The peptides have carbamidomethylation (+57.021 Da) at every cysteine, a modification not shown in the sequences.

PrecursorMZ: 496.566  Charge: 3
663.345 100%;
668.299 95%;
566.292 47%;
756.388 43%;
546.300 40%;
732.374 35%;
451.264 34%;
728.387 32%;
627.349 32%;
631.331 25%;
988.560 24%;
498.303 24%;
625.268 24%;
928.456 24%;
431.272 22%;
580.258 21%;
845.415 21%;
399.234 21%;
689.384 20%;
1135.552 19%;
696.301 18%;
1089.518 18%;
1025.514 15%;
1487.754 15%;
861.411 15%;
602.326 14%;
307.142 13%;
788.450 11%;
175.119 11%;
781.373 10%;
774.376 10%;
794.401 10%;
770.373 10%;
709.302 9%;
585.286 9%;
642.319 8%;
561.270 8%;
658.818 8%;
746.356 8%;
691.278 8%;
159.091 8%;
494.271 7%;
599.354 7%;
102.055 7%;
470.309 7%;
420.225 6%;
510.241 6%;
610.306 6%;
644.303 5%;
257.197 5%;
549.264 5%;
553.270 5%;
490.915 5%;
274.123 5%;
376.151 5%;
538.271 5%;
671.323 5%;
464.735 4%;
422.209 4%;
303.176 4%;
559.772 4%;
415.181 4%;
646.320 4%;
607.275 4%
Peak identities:
ion	m/z
y1	175.119
y3	451.264
y4	566.292
y5	663.345
b4	510.241
b5	625.268
b6	696.301
y4-NH3	549.264
y5-NH3	646.320
y6-H2O	774.376
y7-H2O	845.415
b5-CH4SO	561.270
PDY internal	376.151
E immonium	102.055
Sequence: KM[Oxidation]YADAEPDYLR
Confidence in the match: 99%
Modified residues: oxidation on M2
Calculated mass: 1486.6762 Da
Matched intensity: 28%
Bond coverage: 7 of 11
Measured neutral mass: 1486.676 Da

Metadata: Taxon: Chlamydomonas reinhardtii. Sample conditions: material: cells, membrane-enriched pellet; treatment: control (UV-B blocked); time: 16 h; medium: High Salt Medium. Protease used: trypsin. Analysis was carried out on Q Exactive HF.